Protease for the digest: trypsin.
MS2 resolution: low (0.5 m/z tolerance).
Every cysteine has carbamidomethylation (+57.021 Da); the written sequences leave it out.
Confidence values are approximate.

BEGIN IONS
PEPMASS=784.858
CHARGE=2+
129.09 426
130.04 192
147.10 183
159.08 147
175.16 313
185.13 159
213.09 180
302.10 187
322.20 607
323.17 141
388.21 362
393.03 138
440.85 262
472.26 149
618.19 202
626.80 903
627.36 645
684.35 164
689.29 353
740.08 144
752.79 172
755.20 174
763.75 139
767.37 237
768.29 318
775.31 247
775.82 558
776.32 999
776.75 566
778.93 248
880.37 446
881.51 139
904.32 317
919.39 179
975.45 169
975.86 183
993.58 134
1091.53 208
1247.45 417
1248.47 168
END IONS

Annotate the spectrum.
y1 +R 175.16
y2 +F 322.20
y5 +CRE 767.37
y6 +L 880.37
y6^2 440.85
y9^2 +KED 626.80
y10^2 +D 684.35
b6 689.29
b10 1247.45
b2-NH3 185.13
prec-H2O^2 776.32
prec-NH3^2 776.75
y6 isotope 881.51
b10 isotope 1248.47

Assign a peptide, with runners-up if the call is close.
SNDKEDLCREFR
Confidence: 99%

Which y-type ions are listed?
y1, y2, y5, y6, y9 and y10.

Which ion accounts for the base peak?
The peak at m/z 776.32 comes from prec-H2O^2, that is, the whole peptide after loss of water.

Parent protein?
Serine protease inhibitor Kazal-type 5 (SPINK5, Q9NQ38), residues 842 to 853.

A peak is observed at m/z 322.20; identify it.
The identity of the m/z 322.20 peak is y2: the last 2 residues (FR), charge 1+.